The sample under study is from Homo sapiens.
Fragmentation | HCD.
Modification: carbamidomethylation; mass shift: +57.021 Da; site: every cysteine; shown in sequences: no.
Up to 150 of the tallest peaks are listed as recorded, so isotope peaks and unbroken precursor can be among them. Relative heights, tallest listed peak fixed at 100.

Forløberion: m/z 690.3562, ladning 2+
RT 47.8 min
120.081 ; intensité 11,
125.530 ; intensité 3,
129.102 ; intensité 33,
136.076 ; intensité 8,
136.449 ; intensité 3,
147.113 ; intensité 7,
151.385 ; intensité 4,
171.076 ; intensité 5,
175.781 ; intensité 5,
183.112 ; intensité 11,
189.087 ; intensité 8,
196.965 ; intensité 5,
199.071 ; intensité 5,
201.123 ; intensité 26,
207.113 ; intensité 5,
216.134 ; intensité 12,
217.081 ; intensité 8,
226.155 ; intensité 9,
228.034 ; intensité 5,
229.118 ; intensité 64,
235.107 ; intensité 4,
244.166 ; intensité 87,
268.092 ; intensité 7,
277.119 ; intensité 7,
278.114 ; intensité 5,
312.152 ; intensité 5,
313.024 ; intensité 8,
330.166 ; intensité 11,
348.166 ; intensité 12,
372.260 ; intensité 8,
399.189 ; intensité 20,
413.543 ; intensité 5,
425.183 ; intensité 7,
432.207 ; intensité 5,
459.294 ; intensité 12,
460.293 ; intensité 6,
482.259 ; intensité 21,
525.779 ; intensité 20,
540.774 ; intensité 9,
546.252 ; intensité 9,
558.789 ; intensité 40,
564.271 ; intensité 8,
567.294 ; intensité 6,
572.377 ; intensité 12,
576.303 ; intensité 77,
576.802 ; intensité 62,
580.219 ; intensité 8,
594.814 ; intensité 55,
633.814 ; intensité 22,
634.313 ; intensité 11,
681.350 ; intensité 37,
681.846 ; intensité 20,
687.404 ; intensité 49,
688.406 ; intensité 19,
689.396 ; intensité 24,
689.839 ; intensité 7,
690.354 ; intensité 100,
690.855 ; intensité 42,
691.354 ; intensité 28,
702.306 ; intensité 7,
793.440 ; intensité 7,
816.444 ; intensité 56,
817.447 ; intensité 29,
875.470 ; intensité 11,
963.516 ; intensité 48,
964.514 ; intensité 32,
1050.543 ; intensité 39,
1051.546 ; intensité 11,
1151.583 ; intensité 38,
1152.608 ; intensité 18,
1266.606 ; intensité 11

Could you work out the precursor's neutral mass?
Subtract 1.00728 from the m/z and multiply the result by 2: 1378.698 Da.

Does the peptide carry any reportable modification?
No modifications to list.

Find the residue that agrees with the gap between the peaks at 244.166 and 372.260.
The residue matching the gap of 128.094 is lysine (K), residue mass 128.095.

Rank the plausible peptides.
LDTSFEDLSKPK
Confidence: confident, 99%
Close rivals: none found

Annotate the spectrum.
  690.354 precursor^2
  244.166 y2
  576.303 y10^2
  229.118 b2
  576.802 y10^2 13C
  816.444 y7
  687.404 y6
  963.516 y8
  690.855 precursor^2 13C
  1050.543 y9
  1151.583 y10
  681.350 precursor-H2O^2
  129.102 y1-H2O
  964.514 y8 13C
  817.447 y7 13C
  691.354 precursor^2 13C2
  201.123 a2
  633.814 y11^2
  482.259 y8^2
  399.189 b4-H2O
  525.779 y9^2
  681.846 precursor-H2O^2 13C
  688.406 y6 13C
  459.294 y4
  572.377 y5
  216.134 int SK
  634.313 y11^2 13C
  1266.606 y11
  330.166 b3
  120.081 immonium F
  1051.546 y9 13C
  546.252 b5-H2O
  226.155 y2-H2O
  372.260 y3
  189.087 int TS
  564.271 b5
  217.081 int DT
  147.113 y1
  277.119 int FE
  567.294 y10-H2O^2
  460.293 y4 13C
  207.113 int SF-CO
  199.071 int DT-H2O
  312.152 b3-H2O
  171.076 int TS-H2O
  235.107 int SF

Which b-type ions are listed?
b2, b3 and b5.